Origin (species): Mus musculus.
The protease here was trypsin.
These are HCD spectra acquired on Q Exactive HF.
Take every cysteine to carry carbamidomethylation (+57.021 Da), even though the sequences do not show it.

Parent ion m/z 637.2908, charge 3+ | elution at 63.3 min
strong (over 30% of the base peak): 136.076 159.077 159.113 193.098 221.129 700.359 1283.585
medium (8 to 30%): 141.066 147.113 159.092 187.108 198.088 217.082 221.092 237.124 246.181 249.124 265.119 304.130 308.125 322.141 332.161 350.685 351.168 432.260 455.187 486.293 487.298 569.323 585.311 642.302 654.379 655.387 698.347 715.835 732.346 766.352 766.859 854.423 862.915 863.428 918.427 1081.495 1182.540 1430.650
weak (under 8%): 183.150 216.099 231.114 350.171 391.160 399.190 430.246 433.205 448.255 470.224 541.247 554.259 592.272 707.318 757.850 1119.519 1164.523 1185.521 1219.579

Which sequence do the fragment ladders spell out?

Precursor: m/z 637.2908; charge: 3+; neutral mass: 1908.851 Da.

y-ion series, C-terminus onward, starting at 19.018 (water plus a proton):
y1 147.113: +128.095 = K
y2 246.181: +99.068 = V
y3 432.260: +186.079 = W
y4 569.323: +137.063 = H
y5 700.359: +131.036 = M
y 918.427: +218.068 = a gap consistent with A + M(+15.99), or M + S
y 1081.495: +163.068 = Y
y 1182.540: +101.045 = T
y 1283.585: +101.045 = T
y 1430.650: +147.065 = F
Last y ion to whole peptide (MH+): 479.21 = an unread stretch

b series read N-terminus first; origin at a proton (1.007):
b2 159.077: +158.070 = a gap consistent with A + S, or G + T
b3 216.099: +57.022 = G

The complement of y 1430.650 lies 264.12 from b 216.099: a gap consistent with T + Y

The steps fix (158.070 Da)G(264.12 Da)FTTY(218.068 Da)MHWVK, where a mass stands for residues that they leave open.

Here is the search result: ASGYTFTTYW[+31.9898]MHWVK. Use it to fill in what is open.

158.070: AS, 158.069 by calculation
264.12: YT, 264.111 by calculation
218.068: W[+31.9898], 218.069 by calculation
Peptide mass: 1908.851 Da (calculated).

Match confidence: probable
Identified fragments: 136.076 imm(Y), 221.129 int TF-CO, 159.077 b2, 193.098 int GY-CO, 700.359 y5, 1283.585 y9, 918.427 y6, 147.113 y1, 249.124 int TF, 1182.540 y8, 1081.495 y7, 198.088 b3-H2O, 322.141 int GYT, 569.323 y4, 304.130 int GYT-H2O, 141.066 b2-H2O, 221.092 int GY, 432.260 y3, 246.181 y2, 766.859 y11++ isotope, 642.302 y9++, 332.161 int TFT-H2O, 766.352 y11++, 715.835 y10++, 265.119 int YT, 159.092 imm(W), 237.124 int YT-CO, 1430.650 y10, 350.685 y5++, 308.125 int SGY, 455.187 int MHW, 1164.523 y8-H2O, 350.171 int TFT, 231.114 int TF-H2O, 216.099 b3, 707.318 y10-NH3++, 757.850 y11-NH3++, 541.247 y7++